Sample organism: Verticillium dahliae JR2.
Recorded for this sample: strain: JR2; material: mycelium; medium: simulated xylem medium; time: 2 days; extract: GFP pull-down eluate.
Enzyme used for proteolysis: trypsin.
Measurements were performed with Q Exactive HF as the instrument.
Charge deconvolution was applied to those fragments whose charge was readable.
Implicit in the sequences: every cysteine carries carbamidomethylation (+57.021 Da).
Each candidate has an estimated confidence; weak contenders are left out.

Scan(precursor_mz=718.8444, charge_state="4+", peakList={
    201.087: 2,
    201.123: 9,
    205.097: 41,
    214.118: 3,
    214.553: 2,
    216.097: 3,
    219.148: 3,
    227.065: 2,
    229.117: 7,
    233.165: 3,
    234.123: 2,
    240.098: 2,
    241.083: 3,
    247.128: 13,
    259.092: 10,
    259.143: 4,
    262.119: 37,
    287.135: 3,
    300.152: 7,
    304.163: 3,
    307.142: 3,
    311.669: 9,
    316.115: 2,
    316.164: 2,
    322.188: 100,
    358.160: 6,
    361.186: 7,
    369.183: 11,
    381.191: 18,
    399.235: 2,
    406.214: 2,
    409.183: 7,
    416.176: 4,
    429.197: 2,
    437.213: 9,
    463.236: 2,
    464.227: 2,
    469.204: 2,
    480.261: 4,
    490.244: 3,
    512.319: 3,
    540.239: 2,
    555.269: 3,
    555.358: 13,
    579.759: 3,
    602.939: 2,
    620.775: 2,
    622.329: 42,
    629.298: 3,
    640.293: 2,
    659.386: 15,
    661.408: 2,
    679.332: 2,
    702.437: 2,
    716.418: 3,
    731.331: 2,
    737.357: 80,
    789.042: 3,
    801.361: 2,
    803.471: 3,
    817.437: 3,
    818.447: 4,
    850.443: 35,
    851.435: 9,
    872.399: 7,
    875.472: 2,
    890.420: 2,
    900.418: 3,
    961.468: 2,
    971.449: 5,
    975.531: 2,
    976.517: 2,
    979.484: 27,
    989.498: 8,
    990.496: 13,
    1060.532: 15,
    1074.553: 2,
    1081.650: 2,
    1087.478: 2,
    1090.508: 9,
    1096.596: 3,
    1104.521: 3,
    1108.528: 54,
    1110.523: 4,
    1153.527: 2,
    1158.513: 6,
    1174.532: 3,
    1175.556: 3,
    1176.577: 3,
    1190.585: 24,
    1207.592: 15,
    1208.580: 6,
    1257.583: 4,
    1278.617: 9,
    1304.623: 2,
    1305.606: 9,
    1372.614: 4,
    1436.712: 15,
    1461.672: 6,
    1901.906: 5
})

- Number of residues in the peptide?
  Residue count: 26.

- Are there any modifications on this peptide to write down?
  Yes; deamidation on N21.

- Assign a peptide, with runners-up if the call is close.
  GFGFVNFTTHEAASQAVEELN[Deamidated]GKDFR
Estimated probability: 99%
Could also be: none in contention

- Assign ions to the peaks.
  y2 at 322.188, y6 at 737.357, b10 at 1108.528, y5 at 622.329, b2 at 205.097, b3 at 262.119, y7 at 850.443, y8 at 979.484, y10-NH3 at 1190.585, a4 at 381.191, y10 at 1207.592, y6^2 at 369.183, EE internal at 259.092, b10-H2O at 1090.508, y5^2 at 311.669, y11 at 1278.617, VE-CO internal at 201.123, y3 at 437.213, FVN internal at 361.186, b4 at 409.183, VE internal at 229.117, VEE internal at 358.160, y17 at 1901.906, b9 at 971.449, N[Deamidated]GKD internal at 416.176, y8^2 at 490.244, VN internal at 214.118, GFV internal at 304.163, SQ internal at 216.097, y21^3 at 789.042, y21-NH3^2 at 1174.532, ASQ internal at 287.135, EE-H2O internal at 241.083, AVEE internal at 429.197, a3 at 234.123, TTHE internal at 469.204, EA internal at 201.087, y8-H2O at 961.468

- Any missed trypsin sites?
  The chain stayed uncut after K23, which makes 1.

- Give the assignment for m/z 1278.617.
  The ion at m/z 1278.617 is y11, corresponding to the last 11 residues (AVEELNGKDFR), charge 1+.

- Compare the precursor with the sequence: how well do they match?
  With a calculated m/z of 718.8439, the error comes to +0.7 ppm.

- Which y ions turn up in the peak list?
  y2, y3, y5, y6, y7, y8, y10, y11, y17 and y21.